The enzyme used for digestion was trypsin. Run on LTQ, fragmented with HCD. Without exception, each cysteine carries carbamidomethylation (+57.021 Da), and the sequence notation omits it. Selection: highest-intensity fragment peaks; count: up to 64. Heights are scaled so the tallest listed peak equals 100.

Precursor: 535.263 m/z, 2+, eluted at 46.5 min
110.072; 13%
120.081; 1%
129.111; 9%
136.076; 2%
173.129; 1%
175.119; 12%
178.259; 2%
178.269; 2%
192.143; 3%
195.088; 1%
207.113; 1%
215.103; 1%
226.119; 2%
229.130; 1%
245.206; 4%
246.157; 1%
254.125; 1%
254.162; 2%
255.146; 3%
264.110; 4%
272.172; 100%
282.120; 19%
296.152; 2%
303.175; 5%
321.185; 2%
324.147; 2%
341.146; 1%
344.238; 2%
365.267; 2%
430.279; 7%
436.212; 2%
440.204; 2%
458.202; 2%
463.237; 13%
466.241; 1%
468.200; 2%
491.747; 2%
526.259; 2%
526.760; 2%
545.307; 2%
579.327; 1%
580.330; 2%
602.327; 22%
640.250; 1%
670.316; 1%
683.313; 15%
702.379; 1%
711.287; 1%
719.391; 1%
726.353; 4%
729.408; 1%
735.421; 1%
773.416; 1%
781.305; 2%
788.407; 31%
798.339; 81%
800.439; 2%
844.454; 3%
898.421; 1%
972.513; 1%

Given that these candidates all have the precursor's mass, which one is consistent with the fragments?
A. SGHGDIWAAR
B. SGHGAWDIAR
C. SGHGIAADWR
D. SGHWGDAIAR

Option: D; peptide: SGHWGDAIAR. Matches (b and y ions) = 6 for A, 7 for B, 5 for C and 12 for D.

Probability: 99%
Matched peaks:
  110.072 imm H
  175.119 y1
  229.130 y2-NH3
  246.157 y2
  254.125 a3
  264.110 b3-H2O
  282.120 b3
  430.279 y4
  440.204 a4
  463.237 y8²⁺
  468.200 b4
  491.747 y9²⁺
  526.259 p-H2O²⁺
  526.760 p-H2O²⁺ isotope
  545.307 y5
  602.327 y6
  640.250 b6
  711.287 b7
  788.407 y7